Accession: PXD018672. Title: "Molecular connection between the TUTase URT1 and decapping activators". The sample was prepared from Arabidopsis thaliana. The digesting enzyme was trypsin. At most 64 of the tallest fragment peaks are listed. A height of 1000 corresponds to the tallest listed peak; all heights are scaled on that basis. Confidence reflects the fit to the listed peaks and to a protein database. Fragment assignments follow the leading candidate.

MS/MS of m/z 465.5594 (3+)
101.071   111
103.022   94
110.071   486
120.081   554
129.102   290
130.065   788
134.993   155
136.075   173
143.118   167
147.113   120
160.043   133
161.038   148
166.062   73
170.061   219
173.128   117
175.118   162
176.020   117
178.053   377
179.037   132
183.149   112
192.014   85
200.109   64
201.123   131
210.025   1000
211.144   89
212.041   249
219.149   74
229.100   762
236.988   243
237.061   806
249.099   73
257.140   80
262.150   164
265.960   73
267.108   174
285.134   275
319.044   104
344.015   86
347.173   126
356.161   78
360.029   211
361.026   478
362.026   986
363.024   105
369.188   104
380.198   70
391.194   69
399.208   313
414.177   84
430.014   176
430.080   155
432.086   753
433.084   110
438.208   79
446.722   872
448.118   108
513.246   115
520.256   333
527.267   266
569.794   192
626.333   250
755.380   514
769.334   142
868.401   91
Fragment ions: 175.118 -> y1+ +R, 262.150 -> y2+ +S, 399.208 -> y3+ +H, 200.109 -> y3++, 527.267 -> y4+ +Q, 626.333 -> y5+ +V, 755.380 -> y6+ +E, 446.722 -> y7++ +H, 520.256 -> y8++ +F, 347.173 -> y8+++, 569.794 -> y9++ +V, 380.198 -> y9+++, 356.161 -> b3+ +C[+39.9949]IV, 769.334 -> b6+ +FHE, 868.401 -> b7+ +V, 369.188 -> y6-H2O++, 438.208 -> y7-NH3++, 229.100 -> a2+, 414.177 -> int(FHE), 513.246 -> int(VFHE), 101.071 -> imm Q, 110.071 -> imm H, 120.081 -> imm F
Candidate peptides:
1. C[+39.9949]IVFHEVQHSR [moderate, 75%]